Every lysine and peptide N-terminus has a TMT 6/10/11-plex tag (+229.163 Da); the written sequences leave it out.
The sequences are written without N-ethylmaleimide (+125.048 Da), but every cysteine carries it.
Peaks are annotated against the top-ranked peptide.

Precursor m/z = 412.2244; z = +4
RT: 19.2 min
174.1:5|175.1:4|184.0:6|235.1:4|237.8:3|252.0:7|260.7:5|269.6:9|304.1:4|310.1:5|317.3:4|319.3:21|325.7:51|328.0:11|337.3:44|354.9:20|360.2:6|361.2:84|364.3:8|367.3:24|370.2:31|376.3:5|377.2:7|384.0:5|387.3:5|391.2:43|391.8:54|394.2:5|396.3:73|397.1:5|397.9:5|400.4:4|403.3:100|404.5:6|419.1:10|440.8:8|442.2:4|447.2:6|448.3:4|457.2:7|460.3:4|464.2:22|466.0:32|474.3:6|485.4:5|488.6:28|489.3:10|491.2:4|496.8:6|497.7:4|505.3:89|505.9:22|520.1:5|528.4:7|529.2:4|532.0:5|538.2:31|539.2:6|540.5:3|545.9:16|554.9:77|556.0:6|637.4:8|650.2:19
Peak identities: 304.1 = y2 +ER | 391.2 = y3 +S | 538.2 = y4 +M(ox) | 269.6 = y4^2 | 637.4 = y5 +V | 319.3 = y5^2 | 367.3 = b4^2 | 505.3 = b6^2 +FE | 337.3 = b6^3 | 554.9 = b7^2 +V | 545.9 = b7-H2O^2 | 539.2 = y4 isotope
First choice: RPLHFEVM(ox)SER
Assignment confidence: confident
Modified residues: oxidation on M8; Molecular formula: C69[13C]4H117N20[15N]O20S; Monoisotopic mass: 1644.8609 Da; Intensity explained: 33%; Protein: 5-aminolevulinate synthase, non-specific, mitochondrial (Alas1, Q8VC19); Species: Mus musculus; Residues the ladder does not order: R1-H4, F5-E6, E10-R11

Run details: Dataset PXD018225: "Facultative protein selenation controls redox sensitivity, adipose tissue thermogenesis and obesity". Sampled organism(s): Mus musculus. Digestion protease: trypsin. Recorded with CID fragmentation (instrument: LTQ Orbitrap Velos). The fragment scans are low resolution (about ±0.5 m/z).